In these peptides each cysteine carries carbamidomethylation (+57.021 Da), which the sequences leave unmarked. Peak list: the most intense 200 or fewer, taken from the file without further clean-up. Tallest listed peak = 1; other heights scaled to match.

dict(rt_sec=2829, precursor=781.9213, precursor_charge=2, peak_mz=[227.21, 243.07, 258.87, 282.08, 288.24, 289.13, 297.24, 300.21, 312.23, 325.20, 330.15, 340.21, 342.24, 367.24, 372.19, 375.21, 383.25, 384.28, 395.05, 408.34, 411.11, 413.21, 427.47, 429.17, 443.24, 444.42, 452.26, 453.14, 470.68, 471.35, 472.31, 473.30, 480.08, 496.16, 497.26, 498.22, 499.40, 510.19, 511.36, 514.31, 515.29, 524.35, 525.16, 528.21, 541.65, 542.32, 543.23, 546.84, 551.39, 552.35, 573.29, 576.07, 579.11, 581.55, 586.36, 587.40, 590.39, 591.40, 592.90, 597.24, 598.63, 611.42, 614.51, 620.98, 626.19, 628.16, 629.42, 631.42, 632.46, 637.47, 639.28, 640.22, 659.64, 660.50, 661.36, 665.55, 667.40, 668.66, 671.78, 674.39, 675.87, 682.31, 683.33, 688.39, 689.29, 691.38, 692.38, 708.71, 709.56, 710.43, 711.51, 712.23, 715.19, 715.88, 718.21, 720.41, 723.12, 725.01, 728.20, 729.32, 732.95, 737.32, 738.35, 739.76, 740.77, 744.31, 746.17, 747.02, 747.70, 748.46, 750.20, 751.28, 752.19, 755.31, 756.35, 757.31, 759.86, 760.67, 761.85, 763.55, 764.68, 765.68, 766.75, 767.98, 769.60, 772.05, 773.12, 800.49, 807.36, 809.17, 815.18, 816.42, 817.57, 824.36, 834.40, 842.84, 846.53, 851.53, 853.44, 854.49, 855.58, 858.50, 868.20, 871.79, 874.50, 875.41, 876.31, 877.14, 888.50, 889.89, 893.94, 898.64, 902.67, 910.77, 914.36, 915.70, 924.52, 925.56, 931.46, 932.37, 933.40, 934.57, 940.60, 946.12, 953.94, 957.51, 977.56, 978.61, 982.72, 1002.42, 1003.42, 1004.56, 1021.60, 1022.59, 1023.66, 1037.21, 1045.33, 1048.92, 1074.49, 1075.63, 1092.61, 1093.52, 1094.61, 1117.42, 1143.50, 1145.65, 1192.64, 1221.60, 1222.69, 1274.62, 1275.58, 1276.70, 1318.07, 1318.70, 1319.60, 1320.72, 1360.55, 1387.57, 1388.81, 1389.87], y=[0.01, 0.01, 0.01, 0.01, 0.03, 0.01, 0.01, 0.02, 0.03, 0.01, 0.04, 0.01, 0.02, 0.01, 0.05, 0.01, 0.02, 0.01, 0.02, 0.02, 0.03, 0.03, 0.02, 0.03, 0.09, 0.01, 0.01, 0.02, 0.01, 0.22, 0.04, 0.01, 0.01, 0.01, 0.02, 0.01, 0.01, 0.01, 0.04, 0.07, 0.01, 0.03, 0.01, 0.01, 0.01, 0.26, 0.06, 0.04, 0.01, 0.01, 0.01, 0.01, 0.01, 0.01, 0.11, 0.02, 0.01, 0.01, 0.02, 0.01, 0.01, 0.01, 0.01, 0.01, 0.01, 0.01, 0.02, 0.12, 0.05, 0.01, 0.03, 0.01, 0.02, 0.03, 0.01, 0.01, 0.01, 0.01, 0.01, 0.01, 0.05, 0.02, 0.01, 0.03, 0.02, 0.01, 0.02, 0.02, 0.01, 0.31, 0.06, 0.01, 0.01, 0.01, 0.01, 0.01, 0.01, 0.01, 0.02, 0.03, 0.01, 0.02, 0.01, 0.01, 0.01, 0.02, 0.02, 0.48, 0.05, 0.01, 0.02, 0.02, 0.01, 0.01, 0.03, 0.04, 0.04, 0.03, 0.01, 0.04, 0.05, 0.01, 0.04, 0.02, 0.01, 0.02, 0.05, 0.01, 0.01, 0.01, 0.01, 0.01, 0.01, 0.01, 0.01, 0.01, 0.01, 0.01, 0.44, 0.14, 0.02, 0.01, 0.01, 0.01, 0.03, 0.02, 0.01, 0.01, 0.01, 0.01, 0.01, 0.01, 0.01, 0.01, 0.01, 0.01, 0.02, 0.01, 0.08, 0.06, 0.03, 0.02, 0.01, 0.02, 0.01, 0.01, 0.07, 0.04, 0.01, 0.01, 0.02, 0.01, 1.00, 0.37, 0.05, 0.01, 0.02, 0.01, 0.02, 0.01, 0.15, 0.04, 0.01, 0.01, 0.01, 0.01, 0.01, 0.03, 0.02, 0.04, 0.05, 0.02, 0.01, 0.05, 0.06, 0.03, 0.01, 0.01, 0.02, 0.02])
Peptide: VLEEAPAPGIDPQAR
How sure: 99%
Mods: none | Elemental formula: C68H111N19O23 | Error: +11.5 ppm | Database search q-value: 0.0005 | Precursor neutral mass: 1561.828 Da | Order not fixed by the main ion series: V1-L2, E4-A5, P8-I10, D11-R15
Ions assigned: a4+ 443.24 | y4+ or b4+ 471.35 | y10++ 511.36 | a5+ 514.31 | b5-H2O+ 524.35 | b5-H2O+ M+1 525.16 | b5+ 542.32 | b5+ M+1 543.23 | y5+ 586.36 | y5+ M+1 587.40 | y13++ 675.87 | b7-H2O+ 692.38 | b7+ 710.43 | b7+ M+1 711.51 | y8+ 853.44 | y8+ M+1 854.49 | y9+ 924.52 | y9+ M+1 925.56 | b10+ 977.56 | b10+ M+1 978.61 | y10+ 1021.60 | y10+ M+1 1022.59 | y11+ or b11+ 1092.61 | y12+ 1221.60 | y12+ M+1 1222.69

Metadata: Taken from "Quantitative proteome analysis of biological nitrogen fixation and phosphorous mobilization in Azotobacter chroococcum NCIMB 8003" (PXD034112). Sample details: organism: Azotobacter chroococcum; strain: NCIMB 8003; material: cells. enzyme=trypsin. Data were collected with CID fragmentation on Orbitrap Fusion. Fragment m/z values are accurate only to about 0.5.